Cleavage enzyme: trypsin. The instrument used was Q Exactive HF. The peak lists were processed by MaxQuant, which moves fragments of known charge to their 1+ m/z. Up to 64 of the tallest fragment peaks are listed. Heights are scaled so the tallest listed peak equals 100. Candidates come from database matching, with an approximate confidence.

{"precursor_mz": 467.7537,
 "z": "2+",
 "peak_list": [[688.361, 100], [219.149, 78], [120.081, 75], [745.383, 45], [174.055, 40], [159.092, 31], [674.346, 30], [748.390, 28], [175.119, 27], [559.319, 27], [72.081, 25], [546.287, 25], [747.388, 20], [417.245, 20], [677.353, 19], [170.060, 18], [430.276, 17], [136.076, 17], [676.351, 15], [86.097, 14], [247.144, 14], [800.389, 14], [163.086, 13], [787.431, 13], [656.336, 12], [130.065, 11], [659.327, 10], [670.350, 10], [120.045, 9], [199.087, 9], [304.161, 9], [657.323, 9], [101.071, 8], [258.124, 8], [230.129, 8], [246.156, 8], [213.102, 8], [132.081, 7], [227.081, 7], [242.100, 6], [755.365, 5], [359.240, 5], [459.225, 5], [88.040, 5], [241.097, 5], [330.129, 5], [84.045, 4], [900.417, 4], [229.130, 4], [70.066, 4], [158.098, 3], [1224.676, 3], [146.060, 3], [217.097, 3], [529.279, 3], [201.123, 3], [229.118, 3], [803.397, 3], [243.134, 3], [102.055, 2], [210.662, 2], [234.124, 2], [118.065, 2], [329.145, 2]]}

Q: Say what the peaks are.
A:
- 72.081: imm. V
- 84.045: imm. E-H2O
- 86.097: imm. L/I
- 102.055: imm. E
- 120.081: imm. F
- 175.119: y1
- 201.123: int(VE-CO)
- 219.149: a2
- 229.118: int(VE)
- 246.156: y2
- 247.144: b2
- 330.129: int(EEA)
- 359.240: y3
- 430.276: y4
- 559.319: y5
- 670.350: y6-H2O
- 688.361: y6
- 787.431: y7

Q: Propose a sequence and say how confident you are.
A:
1) FVEEAIAR, 0.99

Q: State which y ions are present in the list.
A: y1, y2, y3, y4, y5, y6 and y7.

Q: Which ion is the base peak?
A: You are looking at y6 at m/z 688.361, which corresponds to the last 6 residues (EEAIAR), charge 1+.

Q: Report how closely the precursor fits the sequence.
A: Error +0.9 ppm vs. calculated m/z 467.7533.